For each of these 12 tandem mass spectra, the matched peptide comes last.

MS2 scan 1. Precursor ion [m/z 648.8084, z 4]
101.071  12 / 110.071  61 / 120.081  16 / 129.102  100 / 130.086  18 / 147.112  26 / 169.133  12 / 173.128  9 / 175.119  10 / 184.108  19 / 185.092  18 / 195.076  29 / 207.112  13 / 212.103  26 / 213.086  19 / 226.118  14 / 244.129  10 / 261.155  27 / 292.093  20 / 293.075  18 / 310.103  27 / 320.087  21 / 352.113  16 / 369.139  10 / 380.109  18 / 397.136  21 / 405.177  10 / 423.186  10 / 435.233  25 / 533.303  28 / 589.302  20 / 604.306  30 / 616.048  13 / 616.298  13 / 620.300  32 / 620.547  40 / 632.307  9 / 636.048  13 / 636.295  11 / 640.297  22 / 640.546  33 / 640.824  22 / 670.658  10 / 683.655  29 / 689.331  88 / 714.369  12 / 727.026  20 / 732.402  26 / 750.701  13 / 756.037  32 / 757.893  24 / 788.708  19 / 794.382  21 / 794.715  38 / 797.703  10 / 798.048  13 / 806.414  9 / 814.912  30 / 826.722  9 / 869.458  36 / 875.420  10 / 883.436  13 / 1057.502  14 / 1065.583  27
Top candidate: NPDSLGNEHNSFSQPVHKGNTANK
Confidence: very high
Next best: none found
Matched intensity: 70%
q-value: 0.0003
Ions assigned:
Imm-Q	101.071
Imm-H	110.071
Imm-F	120.081
y1-H2O+	129.102
y1-NH3+	130.086
y1+	147.112
a2+	184.108
internal-PD-CO	185.092
b2-NH3+	195.076
b2+	212.103
internal-PD	213.086
internal-QP	226.118
y2-NH3+	244.129
y2+	261.155
b3-NH3+	310.103
b4-NH3+	397.136
y8++	435.233
y10++	533.303
y16+++	589.302
y6+	604.306
y23++++	620.300
y23++++ M+1	620.547
y17+++	632.307
y19+++	689.331
y13++	714.369
y20+++	727.026
y7+	732.402
y21+++	756.037
y14++	757.893
y22+++	794.382
y22+++ M+1	794.715
y15++	814.912
y23+++	826.722
y8+	869.458
y16++	883.436
y10+	1065.583

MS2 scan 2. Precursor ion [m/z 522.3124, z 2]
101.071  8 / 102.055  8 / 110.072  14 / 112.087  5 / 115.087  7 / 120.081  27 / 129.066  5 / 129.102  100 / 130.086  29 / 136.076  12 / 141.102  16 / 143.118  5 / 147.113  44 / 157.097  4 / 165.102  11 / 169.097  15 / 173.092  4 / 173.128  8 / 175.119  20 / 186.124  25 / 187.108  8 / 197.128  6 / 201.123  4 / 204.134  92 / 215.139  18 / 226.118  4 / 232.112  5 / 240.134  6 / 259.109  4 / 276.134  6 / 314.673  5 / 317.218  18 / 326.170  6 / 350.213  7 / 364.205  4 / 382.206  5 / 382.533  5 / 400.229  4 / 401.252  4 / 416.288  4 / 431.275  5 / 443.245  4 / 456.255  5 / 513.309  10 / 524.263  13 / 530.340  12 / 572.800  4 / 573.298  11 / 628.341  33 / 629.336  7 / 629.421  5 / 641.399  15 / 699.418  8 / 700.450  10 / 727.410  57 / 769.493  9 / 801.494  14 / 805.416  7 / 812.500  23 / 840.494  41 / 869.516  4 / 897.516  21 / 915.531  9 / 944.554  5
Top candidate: VGSRVEVIGK
Confidence: very high
Next best: none found
Matched intensity: 61%
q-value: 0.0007
Ions assigned:
Imm-E	102.055
Imm-R-NH3	112.087
a2+	129.102
y1-NH3+	130.086
y1+	147.113
b2+	157.097
y2-H2O+	186.124
y2-NH3+	187.108
y2+	204.134
b3-H2O+	226.118
b6++	314.673
y3+	317.218
b7++	364.205
b4+	400.229
y4+	416.288
precursor-H2O++	513.309
b6+	628.341
a7+	699.418
b7+	727.410
a8+	812.500
b8+	840.494
y8-H2O+	869.516
b9+	897.516
y9+	944.554

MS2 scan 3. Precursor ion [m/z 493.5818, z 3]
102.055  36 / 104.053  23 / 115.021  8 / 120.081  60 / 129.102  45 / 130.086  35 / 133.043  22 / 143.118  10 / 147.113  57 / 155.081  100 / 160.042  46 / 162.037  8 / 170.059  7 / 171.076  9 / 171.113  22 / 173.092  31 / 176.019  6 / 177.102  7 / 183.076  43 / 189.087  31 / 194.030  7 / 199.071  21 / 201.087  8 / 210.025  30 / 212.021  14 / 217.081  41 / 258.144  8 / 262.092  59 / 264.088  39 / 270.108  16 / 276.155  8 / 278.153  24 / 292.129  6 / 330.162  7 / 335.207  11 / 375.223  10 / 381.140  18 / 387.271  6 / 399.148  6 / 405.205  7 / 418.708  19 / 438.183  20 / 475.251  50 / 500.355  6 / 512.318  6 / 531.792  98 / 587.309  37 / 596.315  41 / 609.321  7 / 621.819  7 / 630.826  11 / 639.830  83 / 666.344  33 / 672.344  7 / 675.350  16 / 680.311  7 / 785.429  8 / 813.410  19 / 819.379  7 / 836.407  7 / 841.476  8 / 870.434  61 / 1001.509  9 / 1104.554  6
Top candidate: EASELLRELC(+57.02)MK
Confidence: very high
Next best: none found
Matched intensity: 57%
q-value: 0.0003
Ions assigned:
a1+	102.055
Imm-M	104.053
y1-H2O+	129.102
y1-NH3+	130.086
Imm-C(cam)	133.043
y1+	147.113
a2+	173.092
b2-H2O+	183.076
internal-SE-CO	189.087
internal-SE-H2O	199.071
b2+	201.087
internal-SE	217.081
b3-H2O+	270.108
y2+	278.153
b4-H2O+	399.148
y6++	418.708
y3+	438.183
y7++	475.251
internal-ELLR	512.318
y8++	531.792
y9-H2O++	587.309
y9++	596.315
y10-H2O++	630.826
y10++	639.830
y11-H2O++	666.344
y11++	675.350
y5+	680.311
y6-NH3+	819.379
y6+	836.407

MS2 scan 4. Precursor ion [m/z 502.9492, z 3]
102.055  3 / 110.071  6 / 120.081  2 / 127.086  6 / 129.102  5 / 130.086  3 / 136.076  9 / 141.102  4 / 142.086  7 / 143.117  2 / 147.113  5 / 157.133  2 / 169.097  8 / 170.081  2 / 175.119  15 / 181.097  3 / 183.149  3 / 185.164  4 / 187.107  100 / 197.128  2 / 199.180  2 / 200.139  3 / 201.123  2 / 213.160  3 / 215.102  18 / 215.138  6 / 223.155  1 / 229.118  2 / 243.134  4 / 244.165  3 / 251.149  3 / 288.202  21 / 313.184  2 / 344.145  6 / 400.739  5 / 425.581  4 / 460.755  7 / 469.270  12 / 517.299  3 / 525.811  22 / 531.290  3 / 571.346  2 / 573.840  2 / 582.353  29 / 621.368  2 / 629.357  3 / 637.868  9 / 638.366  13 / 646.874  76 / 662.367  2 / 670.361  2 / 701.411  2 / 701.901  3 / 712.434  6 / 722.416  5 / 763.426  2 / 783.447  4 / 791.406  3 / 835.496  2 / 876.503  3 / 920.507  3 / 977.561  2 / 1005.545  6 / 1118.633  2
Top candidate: DVEILHLRNELR
Confidence: very high
Next best: none found
Matched intensity: 75%
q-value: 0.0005
Ions assigned:
Imm-E	102.055
Imm-H	110.071
y1+	175.119
a2+	187.107
internal-VE-CO	201.123
b2+	215.102
internal-EI-CO	215.138
internal-LH-CO	223.155
internal-VE	229.118
internal-EI	243.134
internal-LH	251.149
y2+	288.202
b3+	344.145
y6++	400.739
y7-NH3++	460.755
y7++	469.270
y8-NH3++	517.299
y8++	525.811
y4+	531.290
y9-NH3++	573.840
y9++	582.353
y10-H2O++	637.868
y10-NH3++	638.366
y10++	646.874
y5-NH3+	670.361
y6-NH3+	783.447
y7-NH3+	920.507

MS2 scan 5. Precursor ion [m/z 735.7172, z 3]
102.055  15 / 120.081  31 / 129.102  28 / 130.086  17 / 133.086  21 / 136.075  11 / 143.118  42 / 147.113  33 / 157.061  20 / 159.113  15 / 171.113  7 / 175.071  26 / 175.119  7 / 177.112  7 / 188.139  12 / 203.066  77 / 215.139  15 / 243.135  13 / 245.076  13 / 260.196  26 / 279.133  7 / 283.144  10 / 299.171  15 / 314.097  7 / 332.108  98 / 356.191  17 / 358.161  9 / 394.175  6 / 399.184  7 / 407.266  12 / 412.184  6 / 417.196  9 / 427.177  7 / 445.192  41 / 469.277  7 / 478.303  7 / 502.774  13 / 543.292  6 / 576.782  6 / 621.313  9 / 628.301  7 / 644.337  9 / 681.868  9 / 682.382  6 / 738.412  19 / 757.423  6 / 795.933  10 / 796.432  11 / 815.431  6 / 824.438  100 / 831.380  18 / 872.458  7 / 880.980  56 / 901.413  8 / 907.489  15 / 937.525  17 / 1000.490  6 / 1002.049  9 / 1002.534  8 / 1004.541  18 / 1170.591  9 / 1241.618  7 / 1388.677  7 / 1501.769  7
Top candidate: SDELLGDLTRTPPSSSAAFLK
Confidence: very high
Next best: none found
Matched intensity: 74%
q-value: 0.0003
Ions assigned:
Imm-E	102.055
Imm-F	120.081
y1-H2O+	129.102
y1-NH3+	130.086
internal-LG-CO	143.118
y1+	147.113
internal-LG	171.113
a2+	175.071
b2+	203.066
internal-LT	215.139
internal-EL	243.135
internal-DE	245.076
y2+	260.196
b3-H2O+	314.097
b3+	332.108
internal-DEL	358.161
y3+	407.266
a4+	417.196
b4-H2O+	427.177
b4+	445.192
y4+	478.303
y10++	502.774
y13++	681.868
y14++	738.412
y15++	795.933
y15++ M+1	796.432
y16-H2O++	815.431
y16++	824.438
y17++	880.980
y9+	907.489
y18++	937.525
y19++	1002.049
y10+	1004.541

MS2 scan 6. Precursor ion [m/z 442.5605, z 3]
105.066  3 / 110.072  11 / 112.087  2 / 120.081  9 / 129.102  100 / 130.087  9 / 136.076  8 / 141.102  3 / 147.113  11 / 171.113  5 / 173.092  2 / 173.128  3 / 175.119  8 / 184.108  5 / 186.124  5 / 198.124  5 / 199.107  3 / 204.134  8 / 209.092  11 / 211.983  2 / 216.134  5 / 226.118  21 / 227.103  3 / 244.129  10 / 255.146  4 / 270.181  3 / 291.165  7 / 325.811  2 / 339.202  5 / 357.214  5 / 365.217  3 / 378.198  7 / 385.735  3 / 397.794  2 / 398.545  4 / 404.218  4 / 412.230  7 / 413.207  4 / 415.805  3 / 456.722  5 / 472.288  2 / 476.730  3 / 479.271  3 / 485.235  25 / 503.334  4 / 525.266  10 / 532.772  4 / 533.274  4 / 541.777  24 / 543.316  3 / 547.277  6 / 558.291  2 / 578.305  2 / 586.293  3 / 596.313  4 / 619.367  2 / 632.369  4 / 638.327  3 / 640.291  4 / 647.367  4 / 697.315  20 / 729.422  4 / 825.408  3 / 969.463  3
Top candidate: DKLGSKGDFSSGK
Confidence: very high
Next best: none found
Matched intensity: 69%
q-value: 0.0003
Ions assigned:
Imm-F	120.081
y1-H2O+	129.102
y1-NH3+	130.087
y1+	147.113
internal-LG	171.113
y2-H2O+	186.124
b4-NH3++	199.107
y2+	204.134
a2+	216.134
b2-H2O+	226.118
b2-NH3+	227.103
b2+	244.129
y3+	291.165
b3-H2O+	339.202
b3+	357.214
y4+	378.198
y12+++	404.218
y8++	413.207
y9++	456.722
y10++	485.235
y5+	525.266
y11-H2O++	532.772
y11-H2O++ M+1	533.274
y11++	541.777
y6+	640.291
y7+	697.315
y8+	825.408
y10+	969.463

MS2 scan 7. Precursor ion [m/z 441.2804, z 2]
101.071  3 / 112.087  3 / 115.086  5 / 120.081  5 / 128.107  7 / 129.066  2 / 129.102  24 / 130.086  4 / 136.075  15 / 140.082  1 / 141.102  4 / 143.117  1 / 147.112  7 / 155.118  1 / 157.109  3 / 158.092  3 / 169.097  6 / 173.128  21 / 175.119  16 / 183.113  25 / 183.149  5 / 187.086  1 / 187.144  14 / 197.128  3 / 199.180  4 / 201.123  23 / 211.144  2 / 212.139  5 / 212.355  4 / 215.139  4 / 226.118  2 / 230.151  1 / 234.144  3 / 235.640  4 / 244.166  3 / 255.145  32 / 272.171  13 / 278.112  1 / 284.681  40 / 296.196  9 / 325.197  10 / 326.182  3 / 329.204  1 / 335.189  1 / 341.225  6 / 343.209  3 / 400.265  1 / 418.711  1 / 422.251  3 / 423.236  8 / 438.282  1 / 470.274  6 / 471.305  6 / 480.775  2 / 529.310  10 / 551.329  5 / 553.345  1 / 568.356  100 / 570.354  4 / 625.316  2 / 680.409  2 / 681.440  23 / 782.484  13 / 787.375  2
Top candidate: VTLPARPK
Confidence: very high
Next best: none found
Matched intensity: 67%
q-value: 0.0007
Ions assigned:
Imm-R-NH3	112.087
y1-H2O+	129.102
y1-NH3+	130.086
internal-PA-CO	141.102
y1+	147.112
internal-PA	169.097
a2+	173.128
b2-H2O+	183.113
internal-LP-CO	183.149
internal-TL-CO	187.144
internal-TL-H2O	197.128
b2+	201.123
internal-LP	211.144
internal-TL	215.139
y2+	244.166
y5++	284.681
b3-H2O+	296.196
internal-PAR	325.197
y6++	341.225
y3+	400.265
internal-PARP	422.251
internal-LPAR	438.282
y4+	471.305
y5-NH3+	551.329
y5+	568.356
y6+	681.440
y7+	782.484

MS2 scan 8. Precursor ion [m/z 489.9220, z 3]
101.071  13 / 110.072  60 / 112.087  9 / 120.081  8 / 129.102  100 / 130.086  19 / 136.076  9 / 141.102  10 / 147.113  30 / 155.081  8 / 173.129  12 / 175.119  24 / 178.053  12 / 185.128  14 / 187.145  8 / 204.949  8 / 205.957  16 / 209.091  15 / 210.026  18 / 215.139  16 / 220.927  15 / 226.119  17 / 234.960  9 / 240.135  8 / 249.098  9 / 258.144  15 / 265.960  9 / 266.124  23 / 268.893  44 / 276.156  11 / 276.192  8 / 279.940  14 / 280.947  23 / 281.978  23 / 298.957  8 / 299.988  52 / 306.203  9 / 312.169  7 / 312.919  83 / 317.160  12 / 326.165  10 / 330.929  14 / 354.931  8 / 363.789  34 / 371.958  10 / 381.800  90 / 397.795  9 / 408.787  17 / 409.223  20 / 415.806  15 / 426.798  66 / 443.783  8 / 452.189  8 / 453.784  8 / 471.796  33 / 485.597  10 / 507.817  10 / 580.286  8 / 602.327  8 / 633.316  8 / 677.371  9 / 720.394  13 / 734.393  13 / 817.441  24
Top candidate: HQADKAPGSSTLQK
Confidence: high
Next best: none found
Matched intensity: 31%
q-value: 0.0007
Ions assigned:
Imm-Q	101.071
Imm-H	110.072
y1-H2O+	129.102
y1-NH3+	130.086
y1+	147.113
internal-APG	226.119
b2-NH3+	249.098
y2-NH3+	258.144
b2+	266.124
b6-H2O++	317.160
b6++	326.165
y8++	409.223
b4+	452.189
b5+	580.286
b6-H2O+	633.316
y7+	720.394
y8+	817.441

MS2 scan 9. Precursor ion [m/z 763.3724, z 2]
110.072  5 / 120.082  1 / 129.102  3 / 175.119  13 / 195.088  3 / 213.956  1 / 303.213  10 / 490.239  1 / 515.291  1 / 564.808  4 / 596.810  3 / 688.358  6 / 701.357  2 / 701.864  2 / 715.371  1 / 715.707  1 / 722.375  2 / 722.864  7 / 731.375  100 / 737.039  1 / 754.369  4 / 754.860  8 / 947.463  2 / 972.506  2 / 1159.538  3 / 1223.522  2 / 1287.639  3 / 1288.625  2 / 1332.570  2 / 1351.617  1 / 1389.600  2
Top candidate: FADRSQLEM(+15.99)EKR
Confidence: high
Next best: none found
Matched intensity: 78%
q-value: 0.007
Ions assigned:
Imm-F	120.082
y1+	175.119
y2+	303.213
b4+	490.239
y4-CH4SO+	515.291
y9-CH4SO++	564.808
y9++	596.810
precursor-CH4SO++	731.375
precursor-H2O++	754.369
precursor-NH3++	754.860
b8+	947.463
y8-CH4SO+	972.506
b10-CH4SO+	1159.538
b10+	1223.522
b11+	1351.617

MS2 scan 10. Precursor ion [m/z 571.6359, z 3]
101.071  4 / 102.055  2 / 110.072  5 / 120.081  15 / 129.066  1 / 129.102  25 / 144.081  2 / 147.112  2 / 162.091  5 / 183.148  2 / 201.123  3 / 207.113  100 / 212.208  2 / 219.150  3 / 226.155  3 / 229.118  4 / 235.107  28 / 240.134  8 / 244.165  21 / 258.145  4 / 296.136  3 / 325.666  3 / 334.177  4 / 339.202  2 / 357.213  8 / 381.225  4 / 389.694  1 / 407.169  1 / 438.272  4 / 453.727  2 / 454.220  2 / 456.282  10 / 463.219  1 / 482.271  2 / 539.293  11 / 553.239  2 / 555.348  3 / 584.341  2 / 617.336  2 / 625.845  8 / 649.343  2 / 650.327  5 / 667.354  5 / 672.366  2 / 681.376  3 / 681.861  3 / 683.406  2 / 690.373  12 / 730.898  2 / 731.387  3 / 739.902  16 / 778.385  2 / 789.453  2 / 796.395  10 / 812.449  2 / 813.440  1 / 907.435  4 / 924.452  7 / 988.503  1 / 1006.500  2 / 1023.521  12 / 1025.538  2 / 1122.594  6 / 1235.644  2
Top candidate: SFVEKVVQEQGTHPK
Confidence: very high
Next best: none found
Matched intensity: 91%
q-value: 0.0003
Ions assigned:
Imm-Q	101.071
Imm-E	102.055
Imm-H	110.072
Imm-F	120.081
y1-H2O+	129.102
y1+	147.112
internal-VE-CO	201.123
a2+	207.113
y2-H2O+	226.155
internal-VE	229.118
b2+	235.107
internal-EK-H2O	240.134
y2+	244.165
internal-EK	258.145
internal-GTH	296.136
y6-NH3++	325.666
b3+	334.177
internal-VEK-H2O	339.202
internal-VEK	357.213
y3+	381.225
y7-H2O++	389.694
y8-H2O++	453.727
y8-NH3++	454.220
internal-VEKV	456.282
b4+	463.219
y4+	482.271
y5+	539.293
y11-NH3++	617.336
y11++	625.845
y6-H2O+	649.343
y6-NH3+	650.327
y6+	667.354
b6-H2O+	672.366
y12-NH3++	681.861
b6+	690.373
y13-H2O++	730.898
y13-NH3++	731.387
y13++	739.902
y7-H2O+	778.385
b7+	789.453
y7+	796.395
y14++	813.440
y8-NH3+	907.435
y8+	924.452
y9-NH3+	1006.500
y9+	1023.521
y10+	1122.594

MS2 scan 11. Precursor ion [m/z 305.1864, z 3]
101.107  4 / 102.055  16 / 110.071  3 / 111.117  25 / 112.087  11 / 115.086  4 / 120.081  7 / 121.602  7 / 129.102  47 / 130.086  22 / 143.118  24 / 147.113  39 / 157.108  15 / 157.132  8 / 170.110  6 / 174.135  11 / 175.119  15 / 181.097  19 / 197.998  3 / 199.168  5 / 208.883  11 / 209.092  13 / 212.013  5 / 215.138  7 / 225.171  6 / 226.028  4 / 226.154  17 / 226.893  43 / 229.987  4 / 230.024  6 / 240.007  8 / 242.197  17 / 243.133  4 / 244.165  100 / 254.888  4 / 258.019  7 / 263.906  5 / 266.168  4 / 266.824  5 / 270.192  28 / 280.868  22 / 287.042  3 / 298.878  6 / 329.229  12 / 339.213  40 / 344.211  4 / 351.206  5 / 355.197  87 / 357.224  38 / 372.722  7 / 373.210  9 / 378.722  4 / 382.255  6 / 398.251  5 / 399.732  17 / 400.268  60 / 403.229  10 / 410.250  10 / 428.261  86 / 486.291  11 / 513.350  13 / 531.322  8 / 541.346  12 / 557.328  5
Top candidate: RISAIEPK
Confidence: very high
Next best: none found
Matched intensity: 66%
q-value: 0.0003
Ions assigned:
Imm-K	101.107
Imm-E	102.055
Imm-R-NH3	112.087
y1-H2O+	129.102
y1-NH3+	130.086
y1+	147.113
b3-H2O++	170.110
internal-IE-CO	215.138
y2-H2O+	226.154
a2+	242.197
internal-IE	243.133
y2+	244.165
b2+	270.192
a3+	329.229
b3-H2O+	339.213
y3-H2O+	355.197
b3+	357.224
y3+	373.210
a4+	400.268
b4-H2O+	410.250
b4+	428.261
y4+	486.291
a5+	513.350
b5+	541.346
y5+	557.328

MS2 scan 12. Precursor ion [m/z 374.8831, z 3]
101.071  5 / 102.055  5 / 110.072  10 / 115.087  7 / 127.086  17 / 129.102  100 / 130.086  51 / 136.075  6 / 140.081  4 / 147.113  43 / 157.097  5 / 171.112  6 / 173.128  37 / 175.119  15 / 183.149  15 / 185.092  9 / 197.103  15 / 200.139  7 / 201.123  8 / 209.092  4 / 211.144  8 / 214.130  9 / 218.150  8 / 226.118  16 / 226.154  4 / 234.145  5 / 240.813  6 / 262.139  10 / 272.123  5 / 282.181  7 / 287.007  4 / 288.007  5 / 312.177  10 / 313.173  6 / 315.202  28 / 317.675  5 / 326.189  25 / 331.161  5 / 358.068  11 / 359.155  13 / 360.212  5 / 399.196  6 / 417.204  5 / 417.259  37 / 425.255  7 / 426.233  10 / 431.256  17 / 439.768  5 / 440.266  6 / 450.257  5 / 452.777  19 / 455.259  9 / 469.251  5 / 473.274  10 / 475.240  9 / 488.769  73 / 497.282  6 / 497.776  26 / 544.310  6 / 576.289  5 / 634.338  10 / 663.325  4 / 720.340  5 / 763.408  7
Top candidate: GRPRPSPLDK
Confidence: very high
Next best: none found
Matched intensity: 44%
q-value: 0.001
Ions assigned:
y1-H2O+	129.102
y1-NH3+	130.086
y1+	147.113
b2-NH3+	197.103
b2+	214.130
b4++	234.145
y2+	262.139
b6-NH3++	317.675
b6++	326.189
b8++	431.256
b4-NH3+	450.257
y8++	455.259
b9++	488.769
b6-NH3+	634.338

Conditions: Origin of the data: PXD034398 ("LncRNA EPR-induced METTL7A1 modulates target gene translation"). Organism(s): Mus musculus. The study examines how the lncRNA EPR induces Mettl7a1 in mouse mammary gland cells and what METTL7A1 does in the cytoplasm. Mass spectrometry identified proteins co-purifying with FLAG-tagged METTL7A1 in NMuMG cells compared with mock cells, pointing to translation initiation factors and RNA-binding proteins. Digestion enzyme: trypsin. Mass spectrometer: Q Exactive.